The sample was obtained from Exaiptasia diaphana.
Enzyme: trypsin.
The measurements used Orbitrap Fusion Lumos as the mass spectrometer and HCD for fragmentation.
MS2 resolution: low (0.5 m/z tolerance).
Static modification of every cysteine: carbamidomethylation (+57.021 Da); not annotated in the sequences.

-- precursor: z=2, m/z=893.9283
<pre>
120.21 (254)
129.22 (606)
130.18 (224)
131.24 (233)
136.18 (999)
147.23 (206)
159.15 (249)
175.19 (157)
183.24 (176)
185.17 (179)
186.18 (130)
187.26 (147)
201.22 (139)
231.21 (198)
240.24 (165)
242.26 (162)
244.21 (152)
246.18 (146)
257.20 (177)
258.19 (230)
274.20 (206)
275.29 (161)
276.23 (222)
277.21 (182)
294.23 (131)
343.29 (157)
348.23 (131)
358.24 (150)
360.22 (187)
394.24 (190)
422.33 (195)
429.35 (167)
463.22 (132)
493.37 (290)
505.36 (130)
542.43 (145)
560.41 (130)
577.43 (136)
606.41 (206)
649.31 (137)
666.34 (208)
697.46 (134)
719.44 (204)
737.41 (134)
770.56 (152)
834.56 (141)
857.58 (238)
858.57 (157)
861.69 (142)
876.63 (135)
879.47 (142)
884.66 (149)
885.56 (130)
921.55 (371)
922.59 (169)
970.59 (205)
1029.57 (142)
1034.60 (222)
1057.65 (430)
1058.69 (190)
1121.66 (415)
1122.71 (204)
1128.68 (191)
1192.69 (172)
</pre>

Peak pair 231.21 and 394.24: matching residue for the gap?
Difference 163.03, in line with tyrosine (Y) (residue mass 163.06).

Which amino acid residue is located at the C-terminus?
Lysine, K.

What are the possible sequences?
DDYSNASLSDILAM(+15.99)KK
How sure: 99%

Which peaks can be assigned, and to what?
ion	m/z
y1-H2O+	129.22
immonium Y	136.18
y1+	147.23
b2+	231.21
y2-H2O+	257.20
y2+	275.29
b3+	394.24
y3+	422.33
b4-H2O+	463.22
y4+	493.37
y5+	606.41
b6-NH3+	649.31
b6+	666.34
y13++	697.46
y6+	719.44
y7+	834.56
y8+	921.55
y8+ isotope	922.59
y9+	1034.60
y10+	1121.66
y10+ isotope	1122.71
y11+	1192.69

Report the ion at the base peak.
You are looking at immonium Y at m/z 136.18, which corresponds to the immonium ion of tyrosine.